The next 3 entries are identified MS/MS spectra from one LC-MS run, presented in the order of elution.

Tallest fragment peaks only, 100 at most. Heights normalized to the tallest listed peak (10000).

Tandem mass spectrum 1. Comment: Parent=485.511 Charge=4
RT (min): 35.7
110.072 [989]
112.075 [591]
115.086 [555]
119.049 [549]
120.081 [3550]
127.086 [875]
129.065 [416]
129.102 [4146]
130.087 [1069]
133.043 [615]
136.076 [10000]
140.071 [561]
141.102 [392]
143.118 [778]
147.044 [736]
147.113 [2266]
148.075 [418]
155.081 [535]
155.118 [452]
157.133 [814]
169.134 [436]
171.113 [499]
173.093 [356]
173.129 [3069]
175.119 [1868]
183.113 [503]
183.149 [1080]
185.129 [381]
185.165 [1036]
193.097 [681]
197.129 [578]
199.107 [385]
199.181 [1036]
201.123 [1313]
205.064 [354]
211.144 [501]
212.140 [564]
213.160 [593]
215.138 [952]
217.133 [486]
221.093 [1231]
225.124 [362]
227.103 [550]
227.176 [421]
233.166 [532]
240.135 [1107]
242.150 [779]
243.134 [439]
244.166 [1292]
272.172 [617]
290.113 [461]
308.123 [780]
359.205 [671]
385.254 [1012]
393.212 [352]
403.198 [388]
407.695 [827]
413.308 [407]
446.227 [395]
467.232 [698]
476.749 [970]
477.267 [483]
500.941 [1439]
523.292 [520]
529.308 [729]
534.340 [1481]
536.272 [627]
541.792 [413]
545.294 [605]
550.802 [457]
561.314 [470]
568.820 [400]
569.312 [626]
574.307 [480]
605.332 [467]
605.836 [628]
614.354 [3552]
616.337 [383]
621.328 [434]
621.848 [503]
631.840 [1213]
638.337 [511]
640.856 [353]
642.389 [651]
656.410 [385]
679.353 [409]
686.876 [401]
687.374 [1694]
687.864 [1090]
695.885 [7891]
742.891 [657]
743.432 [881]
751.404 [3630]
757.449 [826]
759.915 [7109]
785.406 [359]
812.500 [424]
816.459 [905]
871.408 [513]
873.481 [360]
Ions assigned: 147.113 y1+ | 244.166 y2+ | 529.308 y4+ | 642.389 y5+ | 812.500 y7+ | 534.340 y9++ | 614.354 y10++ | 695.885 y11++ | 759.915 y12++ | 816.459 y13++ | 221.093 b2+ | 308.123 b3+ | 129.102 y1-H2O+ | 130.087 y1-NH3+ | 605.836 y10-NH3++ | 686.876 y11-H2O++ | 687.374 y11-NH3++ | 751.404 y12-NH3++ | 290.113 b3-H2O+ | 403.198 b4-H2O+ | 193.097 a2+ | 143.118 internal AV-CO | 171.113 internal AV | 173.129 internal SI-CO | 183.113 internal SI-H2O | 185.165 internal VL-CO | 201.123 internal SI | 213.160 internal VL | 215.138 internal LE-CO | 225.124 internal LE-H2O | 242.150 internal IQ | 243.134 internal LE | 133.043 immonium C(cam) | 136.076 immonium Y
Ranking:
1. YGSIQYC(cam)VRAVLERPK	99%
Share of listed intensity explained: 59% | Measured neutral mass: 1938.015 Da

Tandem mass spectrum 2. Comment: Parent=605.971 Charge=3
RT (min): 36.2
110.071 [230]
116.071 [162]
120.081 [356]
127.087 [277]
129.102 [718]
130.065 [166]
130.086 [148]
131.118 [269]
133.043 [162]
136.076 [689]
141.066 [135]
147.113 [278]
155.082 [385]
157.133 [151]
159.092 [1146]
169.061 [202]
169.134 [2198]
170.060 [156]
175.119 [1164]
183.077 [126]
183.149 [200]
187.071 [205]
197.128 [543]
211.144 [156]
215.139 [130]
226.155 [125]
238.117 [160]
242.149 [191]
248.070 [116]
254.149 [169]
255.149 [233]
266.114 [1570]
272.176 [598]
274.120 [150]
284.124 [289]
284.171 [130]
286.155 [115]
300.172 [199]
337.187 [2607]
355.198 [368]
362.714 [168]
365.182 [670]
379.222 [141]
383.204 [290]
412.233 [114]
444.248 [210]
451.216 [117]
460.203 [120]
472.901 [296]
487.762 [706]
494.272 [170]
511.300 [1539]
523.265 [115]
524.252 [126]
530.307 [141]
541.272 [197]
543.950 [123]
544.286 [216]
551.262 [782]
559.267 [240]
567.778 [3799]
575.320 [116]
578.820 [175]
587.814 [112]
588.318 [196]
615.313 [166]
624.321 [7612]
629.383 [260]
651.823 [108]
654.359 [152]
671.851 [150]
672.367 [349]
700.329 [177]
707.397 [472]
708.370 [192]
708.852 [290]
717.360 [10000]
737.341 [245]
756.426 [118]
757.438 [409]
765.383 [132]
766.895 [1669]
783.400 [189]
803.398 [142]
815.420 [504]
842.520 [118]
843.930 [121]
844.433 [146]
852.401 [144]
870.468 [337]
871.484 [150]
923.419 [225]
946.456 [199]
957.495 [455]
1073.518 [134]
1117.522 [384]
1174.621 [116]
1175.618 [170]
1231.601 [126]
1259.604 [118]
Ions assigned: 175.119 y1+ | 511.300 y5+ | 362.714 y7++ | 444.248 y8++ | 487.762 y9++ | 567.778 y10++ | 624.321 y11++ | 717.360 y12++ | 766.895 y13++ | 815.420 y14++ | 543.950 y14+++ | 843.930 y15++ | 187.071 b2+ | 284.124 b3+ | 494.272 y5-NH3+ | 707.397 y7-NH3+ | 957.495 y9-NH3+ | 1117.522 y10-NH3+ | 559.267 y10-NH3++ | 615.313 y11-H2O++ | 708.852 y12-NH3++ | 169.061 b2-H2O+ | 266.114 b3-H2O+ | 365.182 b4-H2O+ | 551.262 b5-H2O+ | 127.087 internal GP-CO | 155.082 internal GP | 169.134 internal PV-CO | 197.128 internal PV | 248.070 internal C(cam)S | 254.149 internal GPV | 272.176 internal WL-CO | 274.120 internal LC(cam) | 286.155 internal VW | 300.172 internal WL | 337.187 internal PPAA | 460.203 internal WLC(cam) | 133.043 immonium C(cam) | 136.076 immonium Y | 159.092 immonium W | 544.286 y14+++ 13C | 844.433 y15++ 13C
Ranking:
1. EGPVWLC(cam)SYGRPPAAR	99%
Share of listed intensity explained: 79% | Measured neutral mass: 1814.891 Da

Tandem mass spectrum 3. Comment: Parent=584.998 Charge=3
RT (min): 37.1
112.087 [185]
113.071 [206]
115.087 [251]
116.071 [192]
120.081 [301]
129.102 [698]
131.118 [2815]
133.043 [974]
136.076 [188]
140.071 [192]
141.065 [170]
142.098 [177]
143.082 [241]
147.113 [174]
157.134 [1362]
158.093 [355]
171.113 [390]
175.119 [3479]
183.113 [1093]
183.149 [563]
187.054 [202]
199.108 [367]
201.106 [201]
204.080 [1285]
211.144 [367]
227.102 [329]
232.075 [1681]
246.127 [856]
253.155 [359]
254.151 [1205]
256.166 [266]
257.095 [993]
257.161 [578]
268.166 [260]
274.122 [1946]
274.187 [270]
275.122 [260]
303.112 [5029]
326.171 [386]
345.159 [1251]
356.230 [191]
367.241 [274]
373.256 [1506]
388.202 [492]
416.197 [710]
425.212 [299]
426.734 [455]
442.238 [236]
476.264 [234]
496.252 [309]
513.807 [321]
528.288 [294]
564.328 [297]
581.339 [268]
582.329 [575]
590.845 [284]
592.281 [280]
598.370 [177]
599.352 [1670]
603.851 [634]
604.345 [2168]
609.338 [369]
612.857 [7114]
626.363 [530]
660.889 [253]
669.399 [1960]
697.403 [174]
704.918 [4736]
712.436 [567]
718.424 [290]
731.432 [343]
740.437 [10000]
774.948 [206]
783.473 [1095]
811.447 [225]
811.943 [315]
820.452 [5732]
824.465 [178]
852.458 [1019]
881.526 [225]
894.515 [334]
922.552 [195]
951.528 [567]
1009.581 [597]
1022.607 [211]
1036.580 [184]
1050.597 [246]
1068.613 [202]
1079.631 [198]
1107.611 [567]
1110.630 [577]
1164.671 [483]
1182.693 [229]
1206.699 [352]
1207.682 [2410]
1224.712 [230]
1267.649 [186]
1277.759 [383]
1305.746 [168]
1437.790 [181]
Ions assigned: 175.119 y1+ | 274.187 y2+ | 373.256 y3+ | 599.352 y5+ | 712.436 y6+ | 783.473 y7+ | 513.807 y9++ | 564.328 y10++ | 1224.712 y11+ | 612.857 y11++ | 669.399 y12++ | 704.918 y13++ | 740.437 y14++ | 820.452 y15++ | 274.122 b2+ | 345.159 b3+ | 416.197 b4+ | 158.093 y1-NH3+ | 257.161 y2-NH3+ | 356.230 y3-NH3+ | 581.339 y5-H2O+ | 582.329 y5-NH3+ | 922.552 y8-NH3+ | 1009.581 y9-NH3+ | 1110.630 y10-NH3+ | 1206.699 y11-H2O+ | 1207.682 y11-NH3+ | 603.851 y11-H2O++ | 604.345 y11-NH3++ | 660.889 y12-NH3++ | 731.432 y14-H2O++ | 811.447 y15-H2O++ | 811.943 y15-NH3++ | 246.127 a2+ | 388.202 a4+ | 115.087 internal AA-CO | 143.082 internal AA | 171.113 internal PT-CO | 183.149 internal IP-CO | 199.108 internal PT | 204.080 internal C(cam)A-CO | 211.144 internal IP | 227.102 internal PE | 232.075 internal C(cam)A | 256.166 internal AAI | 303.112 internal C(cam)AA | 326.171 internal PEV | 442.238 internal PTSR | 626.363 internal PTSRAL | 112.087 immonium R-NH3 | 133.043 immonium C(cam)
Ranking:
1. IC(cam)AAIPTSRALPEVVR	99%
Share of listed intensity explained: 77% | Measured neutral mass: 1751.972 Da

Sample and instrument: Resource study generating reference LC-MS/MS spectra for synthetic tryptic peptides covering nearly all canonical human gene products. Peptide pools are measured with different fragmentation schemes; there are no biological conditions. Conditions of this sample: run type: standard. Precursors were fragmented using HCD. The peptides are synthetic standards.